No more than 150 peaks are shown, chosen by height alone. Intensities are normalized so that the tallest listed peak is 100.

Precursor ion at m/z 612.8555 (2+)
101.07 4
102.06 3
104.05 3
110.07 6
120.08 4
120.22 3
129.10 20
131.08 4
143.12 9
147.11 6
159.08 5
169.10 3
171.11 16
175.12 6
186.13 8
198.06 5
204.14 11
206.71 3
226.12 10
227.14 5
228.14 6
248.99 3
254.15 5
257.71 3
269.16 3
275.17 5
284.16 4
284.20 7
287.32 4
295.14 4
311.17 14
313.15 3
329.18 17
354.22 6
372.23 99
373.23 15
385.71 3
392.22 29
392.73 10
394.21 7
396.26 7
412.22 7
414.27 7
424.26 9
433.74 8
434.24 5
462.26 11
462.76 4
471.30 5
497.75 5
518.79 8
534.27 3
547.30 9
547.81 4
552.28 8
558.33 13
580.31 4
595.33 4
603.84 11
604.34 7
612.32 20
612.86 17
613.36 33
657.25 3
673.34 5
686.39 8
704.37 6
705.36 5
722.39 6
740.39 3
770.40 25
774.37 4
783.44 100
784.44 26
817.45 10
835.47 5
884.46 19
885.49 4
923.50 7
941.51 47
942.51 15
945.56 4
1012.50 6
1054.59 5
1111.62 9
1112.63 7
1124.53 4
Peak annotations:
mz,ion
147.11,y1
204.14,y2
275.17,y3
372.23,y4
471.30,y5
558.33,y6
686.39,y7
783.44,y8
392.22,y8^2+
941.51,y10
1054.59,y11
1111.62,y12
171.11,b2
284.20,b3
129.10,y1-18
186.13,y2-18
354.22,y4-18
433.74,y9-18^2+
923.50,y10-18
462.26,y10-18^2+
518.79,y11-18^2+
547.30,y12-18^2+
424.26,b5-18
835.47,b9-18
143.12,a2
612.86,precursor^2+
131.08,int. GT-28
159.08,int. GT
169.10,int. PA
226.12,int. PQ
228.14,int. GIG
284.16,int. SVP
295.14,int. PQS-18
313.15,int. PQS
329.18,int. GIGT
412.22,int. PQSV
580.31,int. PQSVPA
101.07,Imm-Q
373.23,y4 M+1
392.73,y8^2+ M+1
434.24,y9-18^2+ M+1
462.76,y10-18^2+ M+1
547.81,y12-18^2+ M+1
784.44,y8 M+1
942.51,y10 M+1
1112.63,y12 M+1
Plausible peptides:
- IGIGTPQSVPAGK (99%)
Formula: C54H93N15O17
Precursor mass error: +7.4 ppm
Intensity explained: 69%
Measured neutral mass: 1223.696 Da

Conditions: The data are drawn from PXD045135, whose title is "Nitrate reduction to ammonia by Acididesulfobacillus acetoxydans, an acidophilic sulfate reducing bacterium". This sample is of Acididesulfobacillus acetoxydans origin. Sample details: strain: DSM 29876; material: cells; medium: anoxic basal medium with glycerol and yeast extract; time: mid-exponential phase; treatment: sulfate as electron acceptor (20 mM sulfate). The peptides result from digestion with trypsin. Instrument = Orbitrap Exploris 480; fragmentation = HCD.